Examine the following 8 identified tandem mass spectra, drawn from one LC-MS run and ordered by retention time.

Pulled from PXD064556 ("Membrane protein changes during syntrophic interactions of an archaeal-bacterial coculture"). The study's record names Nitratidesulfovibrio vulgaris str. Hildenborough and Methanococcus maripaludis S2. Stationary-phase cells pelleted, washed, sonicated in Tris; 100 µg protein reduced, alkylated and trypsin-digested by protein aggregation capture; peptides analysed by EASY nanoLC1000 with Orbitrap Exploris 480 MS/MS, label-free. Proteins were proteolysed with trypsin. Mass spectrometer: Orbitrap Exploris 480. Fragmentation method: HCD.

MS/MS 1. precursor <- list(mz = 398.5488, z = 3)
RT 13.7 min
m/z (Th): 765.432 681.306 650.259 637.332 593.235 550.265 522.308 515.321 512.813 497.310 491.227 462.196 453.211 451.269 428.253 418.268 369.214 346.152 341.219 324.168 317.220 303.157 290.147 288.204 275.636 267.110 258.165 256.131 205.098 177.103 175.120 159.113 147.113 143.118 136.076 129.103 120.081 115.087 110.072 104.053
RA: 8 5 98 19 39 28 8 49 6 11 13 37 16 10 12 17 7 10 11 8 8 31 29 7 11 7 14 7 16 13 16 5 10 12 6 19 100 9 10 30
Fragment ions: y1 at 175.12; y2 at 288.20; y3 at 451.27; y4 at 522.31; y5 at 637.33; y6 at 765.43; Imm-Y at 136.08
Possible sequences:
* SNNLKDAYIR 90%
Mods: none
Calculated mass: 1192.6200 Da
Intensity explained: 10%
Order taken from the database: S1-L4
Probably co-isolated: SVHEPMPTGIK, 3+, precursor 399.21. Ions: y1 at 147.11; y3 at 317.22; b3 at 324.17; y4 at 418.27; b4 at 453.21; y5 at 515.32; b5 at 550.27; b6 at 681.31

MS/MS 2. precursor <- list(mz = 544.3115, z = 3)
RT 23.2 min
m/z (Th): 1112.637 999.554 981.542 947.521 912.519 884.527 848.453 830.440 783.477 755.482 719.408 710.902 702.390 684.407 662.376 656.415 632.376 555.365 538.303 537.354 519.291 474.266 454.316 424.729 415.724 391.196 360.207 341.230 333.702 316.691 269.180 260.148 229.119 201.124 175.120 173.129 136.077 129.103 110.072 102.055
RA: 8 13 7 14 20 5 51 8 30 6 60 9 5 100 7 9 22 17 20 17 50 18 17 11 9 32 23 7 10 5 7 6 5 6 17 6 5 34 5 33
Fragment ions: y1 at 175.12; y3 at 391.20; y4 at 519.29; y4^2 at 260.15; y5 at 632.38; y5^2 at 316.69; y6 at 719.41; y6^2 at 360.21; y7 at 848.45; y7^2 at 424.73; y8 at 947.52; y8^2 at 474.27; y12^2 at 702.39; b3 at 341.23; b4 at 454.32; b5 at 555.37; b6 at 684.41; b7 at 783.48; b8 at 912.52; b9 at 999.55; b10 at 1112.64; y7-H2O at 830.44; y7-H2O^2 at 415.72; b5-H2O at 537.35; b5-H2O^2 at 269.18; b6-H2O^2 at 333.70; b9-H2O at 981.54; a6 at 656.42; a7 at 755.48; a8 at 884.53; precursor-H2O^3 at 538.30; int(SL-CO) at 173.13; int(SL) at 201.12; int(EV) at 229.12; Imm-E at 102.06
Possible sequences:
* RALLTEVESLKSER 99%
Mods: none
Calculated mass: 1629.9050 Da
Intensity explained: 92%
Order taken from the database: R1-A2, S12-E13

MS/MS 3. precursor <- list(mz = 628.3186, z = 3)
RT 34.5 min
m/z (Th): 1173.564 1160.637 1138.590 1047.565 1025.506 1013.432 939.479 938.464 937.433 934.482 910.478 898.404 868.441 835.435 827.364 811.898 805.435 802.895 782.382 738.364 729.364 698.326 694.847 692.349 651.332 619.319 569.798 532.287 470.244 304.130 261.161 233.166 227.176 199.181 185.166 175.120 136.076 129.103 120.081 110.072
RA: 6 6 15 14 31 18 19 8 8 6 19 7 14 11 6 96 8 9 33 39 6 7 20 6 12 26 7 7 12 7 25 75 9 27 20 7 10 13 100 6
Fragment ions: y1 at 175.12; y4 at 532.29; y5 at 619.32; y6 at 782.38; y7 at 910.48; y8 at 1025.51; y9 at 1138.59; y9^2 at 569.80; y10^2 at 651.33; y11^2 at 694.85; y12^2 at 738.36; y13^2 at 811.90; y14^2 at 868.44; b2 at 261.16; y12-H2O^2 at 729.36; y13-H2O^2 at 802.90; a2 at 233.17; Imm-F at 120.08; Imm-Y at 136.08
Possible sequences:
* FLFSSYLDKYSTQQR 99%
Mods: none
Calculated mass: 1881.9261 Da
Intensity explained: 71%
Order taken from the database: T12-Q14
Probably co-isolated: LIIANQHQILELIDAENADNHK, 4+, precursor 628.84. Ions: b2 at 227.18; y6 at 698.33; y7 at 827.36; y8 at 898.40; y9 at 1013.43

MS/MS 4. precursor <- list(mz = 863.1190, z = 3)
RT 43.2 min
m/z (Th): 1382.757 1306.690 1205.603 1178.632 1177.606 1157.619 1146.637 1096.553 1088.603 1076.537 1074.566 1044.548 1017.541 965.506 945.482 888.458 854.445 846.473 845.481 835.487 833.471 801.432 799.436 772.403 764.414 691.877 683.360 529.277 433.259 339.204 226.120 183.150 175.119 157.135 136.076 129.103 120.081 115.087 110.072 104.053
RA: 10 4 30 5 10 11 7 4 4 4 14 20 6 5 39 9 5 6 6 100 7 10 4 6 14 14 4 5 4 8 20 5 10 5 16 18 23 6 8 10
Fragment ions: y1 at 175.12; y7 at 801.43; y8 at 888.46; y9 at 945.48; y10 at 1044.55; y13 at 1382.76; y13^2 at 691.88; b7 at 799.44; b9 at 1017.54; b10 at 1074.57; b11 at 1205.60; b14^2 at 772.40; y13-NH3^2 at 683.36; b10-NH3^2 at 529.28; a11 at 1177.61; int(PQ) at 226.12; int(PQL) at 339.20; Imm-M at 104.05; Imm-F at 120.08
Possible sequences:
* ASRLEELFAGMPQLVGSGNELVNR 90%
Mods: none
Calculated mass: 2586.3224 Da
Intensity explained: 51%
Order taken from the database: A1-L7, F8-A9, P12-L14, G18-N23

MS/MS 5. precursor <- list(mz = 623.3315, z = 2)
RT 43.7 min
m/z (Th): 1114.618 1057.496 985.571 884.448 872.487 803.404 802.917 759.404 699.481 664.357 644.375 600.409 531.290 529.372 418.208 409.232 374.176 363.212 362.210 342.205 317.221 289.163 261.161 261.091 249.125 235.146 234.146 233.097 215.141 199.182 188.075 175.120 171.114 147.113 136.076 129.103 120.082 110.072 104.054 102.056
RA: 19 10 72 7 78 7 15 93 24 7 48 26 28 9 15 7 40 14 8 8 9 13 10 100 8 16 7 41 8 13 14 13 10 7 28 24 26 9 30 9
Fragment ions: y1 at 175.12; y2 at 289.16; y3 at 418.21; y4 at 531.29; y5 at 644.38; y6 at 759.40; y7 at 872.49; y8 at 985.57; y9 at 1114.62; b2 at 261.09; b3 at 374.18; a2 at 233.10; int(LLD) at 342.21; Imm-E at 102.06; Imm-M at 104.05
Possible sequences:
* MELLDLLENR 99%
Mods: none
Calculated mass: 1244.6435 Da
Intensity explained: 65%
Order taken from the database: none

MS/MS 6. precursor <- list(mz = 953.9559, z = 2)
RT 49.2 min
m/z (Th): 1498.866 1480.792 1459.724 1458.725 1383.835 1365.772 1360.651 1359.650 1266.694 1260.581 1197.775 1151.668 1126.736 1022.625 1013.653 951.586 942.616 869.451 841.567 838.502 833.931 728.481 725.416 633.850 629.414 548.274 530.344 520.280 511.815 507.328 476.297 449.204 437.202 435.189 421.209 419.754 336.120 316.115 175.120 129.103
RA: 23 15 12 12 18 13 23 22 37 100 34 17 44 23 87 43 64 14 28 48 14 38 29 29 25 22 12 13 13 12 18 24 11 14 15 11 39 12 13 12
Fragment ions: y1 at 175.12; y3 at 437.20; y10 at 1260.58; y11 at 1359.65; y12 at 1458.73; b3 at 336.12; b4 at 449.20; b5 at 548.27; a4 at 421.21; a5 at 520.28; y11 13C at 1360.65; y12 13C at 1459.72
Possible sequences:
* GYDIVVPSTYFIDMMR 90%
Mods: none
Calculated mass: 1905.9005 Da
Intensity explained: 29%
Order taken from the database: G1-D3, P7-D13

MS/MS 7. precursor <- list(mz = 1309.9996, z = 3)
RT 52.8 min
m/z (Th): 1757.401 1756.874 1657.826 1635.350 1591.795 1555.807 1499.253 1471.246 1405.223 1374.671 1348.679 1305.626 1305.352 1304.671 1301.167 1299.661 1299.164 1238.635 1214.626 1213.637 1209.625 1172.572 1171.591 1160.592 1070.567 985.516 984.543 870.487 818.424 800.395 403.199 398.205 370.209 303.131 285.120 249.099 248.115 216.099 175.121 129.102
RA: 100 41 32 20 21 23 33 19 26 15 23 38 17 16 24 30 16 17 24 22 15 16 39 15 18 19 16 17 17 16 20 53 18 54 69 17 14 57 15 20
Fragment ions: y1 at 175.12; y7 at 870.49; y8 at 985.52; y10 at 1213.64; y24^2 at 1348.68; y25^2 at 1405.22; y27^2 at 1499.25; y28^2 at 1555.81; b2 at 216.10; b3 at 303.13; b3-H2O at 285.12; b4-H2O at 398.21; b8-H2O at 800.40; b12-H2O at 1214.63; b16-NH3 at 1657.83; int(PFSA) at 403.20
Possible sequences:
* SQSLPFSALGMLVEDVDGDGKNEVLLLDDKAVYAYR 90%
Mods: none
Calculated mass: 3926.9612 Da
Intensity explained: 46%
Order taken from the database: S1-Q2, L4-A8, G10-M11, V13-L26, L27-D28, K30-Y35

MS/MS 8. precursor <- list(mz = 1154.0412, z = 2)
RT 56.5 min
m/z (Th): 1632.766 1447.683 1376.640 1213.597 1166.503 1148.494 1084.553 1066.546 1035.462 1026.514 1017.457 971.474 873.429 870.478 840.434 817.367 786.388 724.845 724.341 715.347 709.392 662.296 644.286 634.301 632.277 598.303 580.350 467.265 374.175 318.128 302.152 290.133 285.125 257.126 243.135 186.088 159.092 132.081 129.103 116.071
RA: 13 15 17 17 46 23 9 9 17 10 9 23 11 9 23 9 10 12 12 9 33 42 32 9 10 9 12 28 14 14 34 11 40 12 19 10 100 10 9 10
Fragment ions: y1 at 116.07; y2 at 302.15; b6 at 662.30; b9 at 1035.46; b10 at 1166.50; b12 at 1376.64; b13 at 1447.68; b15 at 1632.77; y9-H2O at 1026.51; b6-H2O at 644.29; b9-H2O at 1017.46; b10-H2O at 1148.49; a6 at 634.30; int(GQ) at 186.09; int(IE) at 243.14; int(AGQ) at 257.13; int(MW-CO) at 290.13; int(MW) at 318.13; int(PFE) at 374.18; int(PLAGQ) at 467.27; int(PLAGQI) at 580.35; int(PFEMPL) at 715.35; Imm-W at 159.09
Possible sequences:
* WYGPGTPFEMPLAGQIEMWP 90%
Mods: none
Calculated mass: 2306.0540 Da
Intensity explained: 67%
Order taken from the database: W1-T6, P7-E9, P11-L12, G14-Q15, I16-M18